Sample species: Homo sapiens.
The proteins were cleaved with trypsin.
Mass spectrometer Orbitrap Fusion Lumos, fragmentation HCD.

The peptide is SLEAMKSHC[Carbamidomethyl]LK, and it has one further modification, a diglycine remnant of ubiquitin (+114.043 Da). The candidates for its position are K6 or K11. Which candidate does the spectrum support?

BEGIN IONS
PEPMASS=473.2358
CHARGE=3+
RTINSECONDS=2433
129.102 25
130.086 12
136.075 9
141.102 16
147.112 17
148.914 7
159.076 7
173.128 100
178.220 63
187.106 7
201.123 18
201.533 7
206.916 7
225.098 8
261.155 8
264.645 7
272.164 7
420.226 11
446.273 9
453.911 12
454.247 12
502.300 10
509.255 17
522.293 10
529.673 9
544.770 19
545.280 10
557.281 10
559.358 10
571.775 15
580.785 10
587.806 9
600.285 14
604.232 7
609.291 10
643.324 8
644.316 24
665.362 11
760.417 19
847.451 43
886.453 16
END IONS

The modification is placed on K6, which gives SLEAMK[GG]SHC[Carbamidomethyl]LK. y1 at 147.112, y3 at 420.226 and y5 at 644.316 can be explained by K6 but not by K11.

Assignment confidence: high
Peak identities: y1 = 147.112 | y3 = 420.226 | y4 = 557.281 | y5 = 644.316 | y6 = 886.453 | y7++ = 509.255 | y8++ = 544.770 | y9++ = 609.291 | b2 = 201.123 | y1-H2O = 129.102 | y1-NH3 = 130.086 | y9-H2O++ = 600.285 | a2 = 173.128 | internal-SH = 225.098